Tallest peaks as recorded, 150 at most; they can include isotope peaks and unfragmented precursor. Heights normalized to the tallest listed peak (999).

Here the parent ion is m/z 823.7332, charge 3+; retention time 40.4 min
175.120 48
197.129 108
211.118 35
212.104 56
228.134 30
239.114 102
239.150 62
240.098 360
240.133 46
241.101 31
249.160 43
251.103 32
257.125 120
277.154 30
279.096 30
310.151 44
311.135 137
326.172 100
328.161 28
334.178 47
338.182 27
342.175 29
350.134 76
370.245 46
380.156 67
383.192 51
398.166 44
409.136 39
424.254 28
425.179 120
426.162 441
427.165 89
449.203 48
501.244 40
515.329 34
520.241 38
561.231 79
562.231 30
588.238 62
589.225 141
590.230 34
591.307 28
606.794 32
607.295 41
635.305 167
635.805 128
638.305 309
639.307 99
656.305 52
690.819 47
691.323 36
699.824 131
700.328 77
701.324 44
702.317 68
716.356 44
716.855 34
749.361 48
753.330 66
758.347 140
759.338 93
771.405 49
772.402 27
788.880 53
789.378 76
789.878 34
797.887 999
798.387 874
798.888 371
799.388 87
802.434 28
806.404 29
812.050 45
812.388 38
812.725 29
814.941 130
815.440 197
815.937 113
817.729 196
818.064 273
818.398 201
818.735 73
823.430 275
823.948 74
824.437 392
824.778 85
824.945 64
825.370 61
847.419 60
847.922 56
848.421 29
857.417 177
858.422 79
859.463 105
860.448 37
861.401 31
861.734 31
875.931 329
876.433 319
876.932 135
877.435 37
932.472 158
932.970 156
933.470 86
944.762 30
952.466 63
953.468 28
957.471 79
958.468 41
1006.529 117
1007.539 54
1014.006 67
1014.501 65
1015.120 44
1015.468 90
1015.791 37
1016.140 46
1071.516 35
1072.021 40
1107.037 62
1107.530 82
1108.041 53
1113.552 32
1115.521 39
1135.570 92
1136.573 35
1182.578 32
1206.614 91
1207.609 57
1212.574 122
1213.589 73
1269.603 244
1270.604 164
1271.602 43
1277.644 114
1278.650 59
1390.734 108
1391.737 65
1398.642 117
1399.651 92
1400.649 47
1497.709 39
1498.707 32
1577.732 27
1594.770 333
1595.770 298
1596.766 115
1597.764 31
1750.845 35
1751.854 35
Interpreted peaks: 197.129 internal VP; 239.114 b2-H2O; 240.098 b2-NH3; 241.101 b2-NH3 isotope; 249.160 internal YI-CO; 251.103 internal DY-CO; 257.125 b2; 277.154 internal YI; 279.096 internal DY; 310.151 b3-H2O; 311.135 b3-NH3; 326.172 internal PVE; 328.161 b3; 334.178 internal YIG; 338.182 y2; 350.134 internal ADY; 383.192 internal PVEG; 425.179 b4-H2O; 426.162 b4-NH3; 427.165 b4-NH3 isotope; 449.203 internal DYIG; 501.244 y3; 588.238 b5-H2O; 589.225 b5-NH3; 590.230 b5-NH3 isotope; 606.794 y9(2+); 607.295 y9(2+) isotope; 635.305 y10(2+); 635.805 y10(2+) isotope; 638.305 y4; 639.307 y4 isotope; 690.819 y11-H2O(2+); 691.323 y11-H2O(2+) isotope; 699.824 y11(2+); 700.328 y11(2+) isotope; 702.317 b6-NH3; 749.361 y12(2+); 753.330 y5; 758.347 b7-H2O; 759.338 b7-NH3; 788.880 y13-H2O(2+); 789.378 y13-NH3(2+); 789.878 y13-NH3(2+) isotope; 797.887 y13(2+); 798.387 y13(2+) isotope; 798.888 y13(2+) 2nd isotope; 799.388 y13(2+) 3rd isotope; 817.729 p-H2O(3+); 818.064 p-H2O(3+) isotope; 818.398 p-H2O(3+) 2nd isotope; 818.735 p-H2O(3+) 3rd isotope; 847.419 y14(2+); 847.922 y14(2+) isotope; 848.421 y14(2+) 2nd isotope; 857.417 b8-H2O; 858.422 b8-H2O isotope; 875.931 y15(2+); 876.433 y15(2+) isotope; 876.932 y15(2+) 2nd isotope; 877.435 y15(2+) 3rd isotope; 932.472 y16(2+); 932.970 y16(2+) isotope; 933.470 y16(2+) 2nd isotope; 952.466 y7; 953.468 y7 isotope; 1014.006 y17(2+); 1014.501 y17(2+) isotope; 1071.516 y18(2+); 1072.021 y18(2+) isotope; 1107.037 y19(2+); 1107.530 y19(2+) isotope; 1108.041 y19(2+) 2nd isotope; 1115.521 y8; 1182.578 b11-H2O; 1212.574 y9; 1269.603 y10; 1270.604 y10 isotope; 1271.602 y10 2nd isotope; 1398.642 y11; 1399.651 y11 isotope; 1400.649 y11 2nd isotope; 1497.709 y12; 1498.707 y12 isotope; 1577.732 y13-NH3; 1594.770 y13; 1595.770 y13 isotope; 1596.766 y13 2nd isotope; 1597.764 y13 3rd isotope; 1750.845 y15; 1751.854 y15 isotope
Sequence: QQADYIGVPVEGPYKADHYRY [99%]
Modifications: none; Molecular formula: C113H161N29O34; Precursor mass error: +0.7 ppm; Matched intensity: 73%; Cleavages seen: 17 of 20; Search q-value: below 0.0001
Probable co-eluting peptide: QKLAAEFGATDIVAGR (2+, m/z 823.95): 175.120 y1; 370.245 b3; 515.329 y5; 859.463 y9; 1006.529 y10; 1135.570 y11; 1206.614 y12; 1277.644 y13; 1390.734 y14

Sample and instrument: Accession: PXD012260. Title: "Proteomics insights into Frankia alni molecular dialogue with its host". The biological source of the sample is Frankia alni ACN14a. The sample: strain: ACN14a. Digestion enzyme: trypsin. These spectra were measured on Q Exactive.